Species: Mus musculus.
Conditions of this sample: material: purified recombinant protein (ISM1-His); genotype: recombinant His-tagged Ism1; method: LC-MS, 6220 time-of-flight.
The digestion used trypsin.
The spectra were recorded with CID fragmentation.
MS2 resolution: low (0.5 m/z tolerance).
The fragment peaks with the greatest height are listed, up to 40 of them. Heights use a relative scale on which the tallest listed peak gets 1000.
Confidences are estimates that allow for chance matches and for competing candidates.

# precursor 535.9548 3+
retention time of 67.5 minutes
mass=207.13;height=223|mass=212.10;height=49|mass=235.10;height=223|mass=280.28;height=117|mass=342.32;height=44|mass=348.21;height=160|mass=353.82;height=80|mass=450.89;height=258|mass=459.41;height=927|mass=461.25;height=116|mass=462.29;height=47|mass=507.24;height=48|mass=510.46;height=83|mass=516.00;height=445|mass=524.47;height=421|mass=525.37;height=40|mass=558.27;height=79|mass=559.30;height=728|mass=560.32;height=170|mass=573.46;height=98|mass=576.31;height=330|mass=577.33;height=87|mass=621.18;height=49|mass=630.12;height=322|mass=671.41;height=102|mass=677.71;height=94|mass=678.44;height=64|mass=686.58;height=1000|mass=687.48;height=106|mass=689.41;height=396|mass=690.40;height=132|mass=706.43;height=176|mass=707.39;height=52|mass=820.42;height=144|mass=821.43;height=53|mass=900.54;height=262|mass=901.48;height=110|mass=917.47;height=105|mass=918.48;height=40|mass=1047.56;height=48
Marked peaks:
y5+	559.30
y5++	280.28
y6+ +F	706.43
y6++	353.82
y7+ +N	820.42
y8+ +P	917.47
y8++	459.41
y9++ +L	516.00
y10++ +D	573.46
y12++ +LL	686.58
b2+ +SF	235.10
b3+ +L	348.21
b4+ +L	461.25
b5+ +D	576.31
b6+ +L	689.41
b8+ +PN	900.54
b8++	450.89
b9+ +F	1047.56
b9++	524.47
b5-H2O+	558.27
b6-H2O+	671.41
a2+	207.13
y11++ or b11++	630.12
y5+ isotope	560.32
b5+ isotope	577.33
b6+ isotope	690.40
y6+ isotope	707.39
y7+ isotope	821.43
b8+ isotope	901.48
y8+ isotope	918.48
First choice: SFLLDLPNFPDLSK (99%)
Formula: C76H116N16O22; Matched intensity: 92%; Bonds covered: 8 of 13; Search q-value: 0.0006; Observed mass: 1604.843 Da; Stretches of unproven order: S1-F2, P10-K14